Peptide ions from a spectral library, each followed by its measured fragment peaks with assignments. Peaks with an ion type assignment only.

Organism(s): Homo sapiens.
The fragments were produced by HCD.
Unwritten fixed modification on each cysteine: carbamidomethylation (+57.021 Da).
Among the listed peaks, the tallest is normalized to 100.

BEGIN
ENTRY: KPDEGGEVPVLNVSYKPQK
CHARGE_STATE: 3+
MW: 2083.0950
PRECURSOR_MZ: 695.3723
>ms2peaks
147.113 11 "y1"
169.134 14 "internal-VP-CO"
197.128 14 "internal-VP"
226.119 9 "internal-PQ"
228.135 11 "internal-LN"
292.165 7 "internal-YK"
372.224 35 "y3"
424.252 7 "internal-PVLN"
455.217 18 "b9²⁺"
500.319 7 "y4"
663.379 10 "y5"
713.311 28 "b7"
750.414 52 "y6"
784.382 8 "b15-NH3²⁺"
812.378 100 "b8"
945.504 6 "y8-H2O"
946.501 7 "y8-NH3"
963.527 39 "y8"
1008.497 47 "b10"
1059.585 9 "y9-NH3"
1076.612 23 "y9"
1121.580 10 "b11"
1272.732 9 "y11"
END
Reliability: almost certain, 99%

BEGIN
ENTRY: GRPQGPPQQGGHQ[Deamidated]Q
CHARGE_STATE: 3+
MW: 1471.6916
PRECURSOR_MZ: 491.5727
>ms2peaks
101.072 7 "immonium Q"
110.072 8 "immonium H"
127.087 9 "internal-GP-CO"
130.050 6 "y1-NH3"
147.077 6 "y1"
155.082 9 "internal-GP"
197.104 13 "b2-NH3"
214.130 13 "b2"
226.119 13 "internal-PQ"
248.635 10 "b5²⁺"
252.110 9 "internal-GGH"
288.649 41 "b6-NH3²⁺"
297.162 23 "b6²⁺"
337.175 12 "b7-NH3²⁺"
345.689 19 "b7²⁺"
381.153 8 "internal-GGHQ[Deamidated]"
413.178 7 "y3"
439.241 13 "b4"
468.269 21 "a5"
479.236 15 "b5-NH3"
496.263 100 "b5"
527.221 24 "y5"
576.290 6 "b6-NH3"
593.316 13 "b6"
638.253 25 "y6-NH3"
655.279 8 "y6"
766.313 14 "y7-NH3"
790.434 7 "a8"
818.429 12 "b8"
880.392 28 "y8"
END
Reliability: highly likely, 95%
Next best: GRPQGPPQQGGHQQ[Deamidated] - less likely, 5%

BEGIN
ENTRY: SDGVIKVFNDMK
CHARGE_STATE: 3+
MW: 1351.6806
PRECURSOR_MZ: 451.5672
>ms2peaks
104.053 3 "immonium M"
120.081 44 "immonium F"
129.102 100 "y1-H2O"
130.086 15 "y1-NH3"
147.112 20 "y1"
175.071 20 "a2"
203.066 12 "b2"
242.186 14 "internal-IK"
260.087 4 "b3"
272.123 3 "internal-DGV"
278.153 27 "y2"
441.229 9 "y7²⁺"
497.773 4 "y8²⁺"
507.222 4 "y4"
575.816 17 "y10²⁺"
654.291 11 "y5"
681.394 3 "b7-H2O"
753.361 20 "y6"
881.452 10 "y7"
END
Reliability: almost certain, 99%